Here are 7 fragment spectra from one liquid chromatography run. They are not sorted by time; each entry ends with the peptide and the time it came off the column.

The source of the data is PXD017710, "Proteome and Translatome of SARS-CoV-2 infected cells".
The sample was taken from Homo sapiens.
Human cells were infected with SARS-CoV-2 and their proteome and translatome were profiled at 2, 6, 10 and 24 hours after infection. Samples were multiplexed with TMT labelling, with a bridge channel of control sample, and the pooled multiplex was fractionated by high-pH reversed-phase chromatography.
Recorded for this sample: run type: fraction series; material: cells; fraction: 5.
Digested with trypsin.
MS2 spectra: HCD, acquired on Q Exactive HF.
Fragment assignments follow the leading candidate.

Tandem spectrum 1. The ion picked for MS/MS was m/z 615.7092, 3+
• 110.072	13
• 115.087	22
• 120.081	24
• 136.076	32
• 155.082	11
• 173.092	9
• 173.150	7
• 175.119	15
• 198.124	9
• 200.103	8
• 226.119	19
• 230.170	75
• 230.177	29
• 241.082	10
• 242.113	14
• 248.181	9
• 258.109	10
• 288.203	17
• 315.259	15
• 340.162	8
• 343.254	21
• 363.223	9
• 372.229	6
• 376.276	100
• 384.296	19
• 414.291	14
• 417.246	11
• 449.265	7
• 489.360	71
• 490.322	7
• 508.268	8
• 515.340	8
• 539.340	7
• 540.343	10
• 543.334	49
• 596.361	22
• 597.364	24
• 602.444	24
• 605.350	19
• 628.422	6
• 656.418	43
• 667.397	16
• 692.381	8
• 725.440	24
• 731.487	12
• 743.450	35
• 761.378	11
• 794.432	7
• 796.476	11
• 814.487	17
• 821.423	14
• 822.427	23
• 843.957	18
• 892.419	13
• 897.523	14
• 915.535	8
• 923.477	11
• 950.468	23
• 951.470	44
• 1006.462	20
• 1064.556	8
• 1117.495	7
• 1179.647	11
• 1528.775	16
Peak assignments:
376.276 y1 +K[TMT6plex]
489.360 y2 +I
602.444 y3 +I
731.487 y4 +E
343.254 b1 +[TMT6plex]-I
414.291 b2 +A
543.334 b3 +E
656.418 b4 +L
743.450 b5 +S
814.487 b6 +A
915.535 b7 +T
725.440 b5-H2O
796.476 b6-H2O
897.523 b7-H2O
315.259 a1
515.340 a3
628.422 a4
230.170 cleaved tag
Best candidate: [TMT6plex]-IAELSATAQEIIK[TMT6plex]
How sure: 0.99
Likely also present: [TMT6plex]-IFDSEEILAGYK[TMT6plex] (3+, m/z 615.02): b2 490.322, y2 539.340, y3 596.361, b3 605.350, y4 667.397, b4 692.381, b5 821.423, b6 950.468
Elution time: 118.2 minutes

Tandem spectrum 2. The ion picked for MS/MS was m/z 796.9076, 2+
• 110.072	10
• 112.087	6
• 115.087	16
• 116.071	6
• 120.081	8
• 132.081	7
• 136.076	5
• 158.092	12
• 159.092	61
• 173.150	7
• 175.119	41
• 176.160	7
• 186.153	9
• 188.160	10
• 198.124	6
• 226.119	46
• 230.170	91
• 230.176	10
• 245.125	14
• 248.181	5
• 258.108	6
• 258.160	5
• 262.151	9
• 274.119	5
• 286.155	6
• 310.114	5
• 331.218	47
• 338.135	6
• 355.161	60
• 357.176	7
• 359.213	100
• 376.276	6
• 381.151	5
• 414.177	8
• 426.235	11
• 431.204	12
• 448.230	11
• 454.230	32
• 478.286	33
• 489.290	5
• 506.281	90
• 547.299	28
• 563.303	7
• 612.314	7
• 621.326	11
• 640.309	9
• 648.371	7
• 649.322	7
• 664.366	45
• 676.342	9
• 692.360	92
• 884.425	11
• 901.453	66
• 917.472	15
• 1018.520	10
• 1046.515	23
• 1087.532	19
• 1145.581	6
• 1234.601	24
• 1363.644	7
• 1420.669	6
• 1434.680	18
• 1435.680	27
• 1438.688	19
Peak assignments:
175.119 y1 +R
262.151 y2 +S
448.230 y3 +W
547.299 y4 +V
676.342 y5 +E
901.453 y7 +PQ
1087.532 y8 +W
1234.601 y9 +F
359.213 b1 +[TMT6plex]-E
506.281 b2 +F
692.360 b3 +W
917.472 b5 +PQ
1046.515 b6 +E
1145.581 b7 +V
158.092 y1-NH3
245.125 y2-NH3
431.204 y3-NH3
884.425 y7-NH3
331.218 a1
478.286 a2
664.366 a3
1018.520 a6
198.124 internal PQ-CO
226.119 internal PQ
258.108 internal QE
258.160 internal VW-CO
274.119 internal WS
286.155 internal VW
355.161 internal PQE
357.176 internal QEV
454.230 internal PQEV
640.309 internal PQEVW
112.087 R-NH3 immonium
120.081 F immonium
159.092 W immonium
230.170 cleaved tag
Best candidate: [TMT6plex]-EFWPQEVWSR
How sure: 0.99
Elution time: 103.1 minutes

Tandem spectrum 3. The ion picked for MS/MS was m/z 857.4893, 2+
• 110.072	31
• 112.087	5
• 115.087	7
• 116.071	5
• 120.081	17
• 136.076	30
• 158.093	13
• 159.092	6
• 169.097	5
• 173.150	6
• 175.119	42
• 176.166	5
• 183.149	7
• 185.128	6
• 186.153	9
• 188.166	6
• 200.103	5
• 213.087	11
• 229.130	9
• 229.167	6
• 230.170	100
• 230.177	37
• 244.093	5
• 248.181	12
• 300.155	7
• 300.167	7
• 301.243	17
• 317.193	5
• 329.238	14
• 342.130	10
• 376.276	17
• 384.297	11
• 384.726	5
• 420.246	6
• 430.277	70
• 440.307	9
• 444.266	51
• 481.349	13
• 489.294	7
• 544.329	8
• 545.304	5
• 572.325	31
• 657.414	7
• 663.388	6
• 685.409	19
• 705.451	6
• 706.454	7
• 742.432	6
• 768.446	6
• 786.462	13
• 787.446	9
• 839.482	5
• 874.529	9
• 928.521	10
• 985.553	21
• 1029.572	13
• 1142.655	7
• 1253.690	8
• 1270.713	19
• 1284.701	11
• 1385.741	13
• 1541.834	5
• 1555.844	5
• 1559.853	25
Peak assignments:
175.119 y1 +R
317.193 y3 +AA
430.277 y4 +L
545.304 y5 +D
928.521 y9
1029.572 y10 +T
1142.655 y11 +L
1270.713 y12 +Q
1385.741 y13 +D
329.238 b1 +[TMT6plex]-V
444.266 b2 +D
572.325 b3 +Q
685.409 b4 +L
786.462 b5 +T
985.553 b7 +AQ
1284.701 b10 +LAD
158.093 y1-NH3
229.130 y2-NH3
300.167 y3-NH3
1253.690 y12-NH3
768.446 b5-H2O
839.482 b6-H2O
301.243 a1
544.329 a3
657.414 a4
185.128 internal LA
200.103 internal AQ
244.093 internal DQ
300.155 internal LAD
112.087 R-NH3 immonium
230.170 cleaved tag
Best candidate: [TMT6plex]-VDQLTAQLADLAAR
How sure: 0.99
Elution time: 121.7 minutes

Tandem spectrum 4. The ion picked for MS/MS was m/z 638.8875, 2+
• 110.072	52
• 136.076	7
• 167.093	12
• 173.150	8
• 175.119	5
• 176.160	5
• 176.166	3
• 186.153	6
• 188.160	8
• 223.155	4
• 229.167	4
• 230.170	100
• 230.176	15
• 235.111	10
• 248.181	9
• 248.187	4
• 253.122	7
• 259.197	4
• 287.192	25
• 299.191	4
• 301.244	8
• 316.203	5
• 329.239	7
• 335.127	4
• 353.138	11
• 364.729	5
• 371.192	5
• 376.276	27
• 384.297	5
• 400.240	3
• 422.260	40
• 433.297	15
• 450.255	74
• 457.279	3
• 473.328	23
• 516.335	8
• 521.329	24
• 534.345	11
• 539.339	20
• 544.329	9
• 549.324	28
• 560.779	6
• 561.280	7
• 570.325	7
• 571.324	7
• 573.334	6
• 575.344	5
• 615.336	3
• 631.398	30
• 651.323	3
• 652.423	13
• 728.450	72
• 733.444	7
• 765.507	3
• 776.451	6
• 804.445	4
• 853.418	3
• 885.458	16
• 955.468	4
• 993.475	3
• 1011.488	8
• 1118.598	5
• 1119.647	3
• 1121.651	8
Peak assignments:
376.276 y1 +K[TMT6plex]
433.297 y2 +G
534.345 y3 +T
631.398 y4 +P
316.203 y4 2+
728.450 y5 +P
364.729 y5 2+
287.192 b1 +[TMT6plex]-G
450.255 b2 +Y
549.324 b3 +V
516.335 y3-H2O
259.197 a1
422.260 a2
521.329 a3
136.076 Y immonium
230.170 cleaved tag
Best candidate: [TMT6plex]-GYVPPTGK[TMT6plex]
How sure: 0.99
Elution time: 40.2 minutes

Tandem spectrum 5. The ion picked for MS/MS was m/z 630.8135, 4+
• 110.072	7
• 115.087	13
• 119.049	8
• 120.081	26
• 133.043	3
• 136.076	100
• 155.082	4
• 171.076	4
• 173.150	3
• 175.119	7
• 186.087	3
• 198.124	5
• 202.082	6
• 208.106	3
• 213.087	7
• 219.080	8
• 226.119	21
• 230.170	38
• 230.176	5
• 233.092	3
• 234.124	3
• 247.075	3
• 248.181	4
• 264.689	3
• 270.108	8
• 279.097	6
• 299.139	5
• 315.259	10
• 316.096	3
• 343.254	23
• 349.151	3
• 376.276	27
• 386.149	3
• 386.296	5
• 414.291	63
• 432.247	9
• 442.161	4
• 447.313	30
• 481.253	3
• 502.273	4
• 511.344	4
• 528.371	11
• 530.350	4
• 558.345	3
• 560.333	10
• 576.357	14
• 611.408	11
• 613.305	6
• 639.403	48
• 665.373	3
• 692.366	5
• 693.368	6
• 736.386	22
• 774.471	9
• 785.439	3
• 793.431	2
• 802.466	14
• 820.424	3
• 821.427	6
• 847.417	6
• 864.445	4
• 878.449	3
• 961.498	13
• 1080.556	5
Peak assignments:
376.276 y1 +K[TMT6plex]
447.313 y2 +A
576.357 y3 +E
736.386 y4 +C[Carbamidomethyl]
864.445 y5 +Q
961.498 y6 +P
481.253 y6 2+
343.254 b1 +[TMT6plex]-I
414.291 b2 +A
511.344 b3 +P
639.403 b4 +Q
802.466 b5 +Y
1080.556 b7 +YD
558.345 y3-H2O
847.417 y5-NH3
785.439 b5-NH3
315.259 a1
386.296 a2
611.408 a4
774.471 a5
198.124 internal PQ-CO
202.082 internal SN
219.080 internal MS
226.119 internal PQ
247.075 internal DM
279.097 internal YD
349.151 internal SNF
386.149 internal PQC[Carbamidomethyl]
442.161 internal YYD
120.081 F immonium
133.043 C(cam) immonium
136.076 Y immonium
230.170 cleaved tag
Best candidate: [TMT6plex]-IAPQYYDMSNFPQC[Carbamidomethyl]EAK[TMT6plex]
How sure: 0.99
Elution time: 94.4 minutes

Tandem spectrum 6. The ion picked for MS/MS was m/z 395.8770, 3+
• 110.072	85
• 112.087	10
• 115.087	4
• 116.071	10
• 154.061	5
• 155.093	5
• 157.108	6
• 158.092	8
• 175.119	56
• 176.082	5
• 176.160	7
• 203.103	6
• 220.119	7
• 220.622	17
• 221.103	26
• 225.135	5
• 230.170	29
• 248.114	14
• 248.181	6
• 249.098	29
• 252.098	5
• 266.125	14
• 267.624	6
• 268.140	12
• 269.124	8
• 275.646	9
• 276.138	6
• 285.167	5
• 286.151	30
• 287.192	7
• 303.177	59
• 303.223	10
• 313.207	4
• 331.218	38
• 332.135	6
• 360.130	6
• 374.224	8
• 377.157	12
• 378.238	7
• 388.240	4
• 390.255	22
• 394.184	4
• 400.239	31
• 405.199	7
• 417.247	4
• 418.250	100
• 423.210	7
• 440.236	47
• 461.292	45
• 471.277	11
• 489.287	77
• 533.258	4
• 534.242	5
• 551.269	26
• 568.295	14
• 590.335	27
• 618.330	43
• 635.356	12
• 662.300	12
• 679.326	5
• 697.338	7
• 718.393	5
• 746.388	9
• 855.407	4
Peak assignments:
175.119 y1 +R
303.177 y2 +Q
440.236 y3 +H
220.622 y3 2+
568.295 y4 +Q
697.338 y5 +E
855.407 y7 +SA
331.218 b1 +[TMT6plex]-T
418.250 b2 +S
489.287 b3 +A
618.330 b4 +E
746.388 b5 +Q
157.108 y1-H2O
158.092 y1-NH3
285.167 y2-H2O
286.151 y2-NH3
423.210 y3-NH3
551.269 y4-NH3
276.138 y4-NH3 2+
679.326 y5-H2O
400.239 b2-H2O
471.277 b3-H2O
303.223 a1
390.255 a2
461.292 a3
590.335 a4
718.393 a5
266.125 internal QH
394.184 internal QHQ
110.072 H immonium
112.087 R-NH3 immonium
230.170 cleaved tag
Best candidate: [TMT6plex]-TSAEQHQR
How sure: 0.99
Elution time: 5.8 minutes

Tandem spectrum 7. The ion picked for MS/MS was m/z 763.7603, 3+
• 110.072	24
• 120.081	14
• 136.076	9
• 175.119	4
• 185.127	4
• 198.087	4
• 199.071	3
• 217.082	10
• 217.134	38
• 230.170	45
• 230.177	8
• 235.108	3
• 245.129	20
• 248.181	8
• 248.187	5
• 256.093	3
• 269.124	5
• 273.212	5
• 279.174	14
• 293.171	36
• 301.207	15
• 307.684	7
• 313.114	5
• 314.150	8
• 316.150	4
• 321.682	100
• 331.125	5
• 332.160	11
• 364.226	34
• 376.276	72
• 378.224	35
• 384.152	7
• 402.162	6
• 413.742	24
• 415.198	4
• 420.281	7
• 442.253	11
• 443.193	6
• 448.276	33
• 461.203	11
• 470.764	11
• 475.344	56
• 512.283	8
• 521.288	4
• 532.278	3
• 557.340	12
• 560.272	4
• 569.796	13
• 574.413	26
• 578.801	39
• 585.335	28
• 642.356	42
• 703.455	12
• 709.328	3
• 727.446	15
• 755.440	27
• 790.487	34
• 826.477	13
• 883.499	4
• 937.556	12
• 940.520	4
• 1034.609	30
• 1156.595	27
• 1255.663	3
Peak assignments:
376.276 y1 +K[TMT6plex]
475.344 y2 +V
574.413 y3 +V
703.455 y4 +E
790.487 y5 +S
937.556 y6 +F
1034.609 y7 +P
301.207 b1 +[TMT6plex]-A
448.276 b2 +F
585.335 b3 +H
293.171 b3 2+
642.356 b4 +G
321.682 b4 2+
755.440 b5 +L
378.224 b5 2+
826.477 b6 +A
413.742 b6 2+
883.499 b7 +G
442.253 b7 2+
940.520 b8 +G
470.764 b8 2+
521.288 b9 2+ +T
1156.595 b10 +D
578.801 b10 2+
1255.663 b11 +V
512.283 b9-H2O 2+
569.796 b10-H2O 2+
273.212 a1
420.281 a2
557.340 a3
727.446 a5
185.127 internal LA
199.071 internal TD-H2O
217.082 internal TD
217.134 internal PF-CO
235.108 internal FS
245.129 internal PF
314.150 internal PFS-H2O
316.150 internal TDV
331.125 internal GGTD
332.160 internal PFS
461.203 internal PFSE
560.272 internal PFSEV
110.072 H immonium
120.081 F immonium
230.170 cleaved tag
Best candidate: [TMT6plex]-AFHGLAGGTDVPFSEVVK[TMT6plex]
How sure: 0.99
Elution time: 98.9 minutes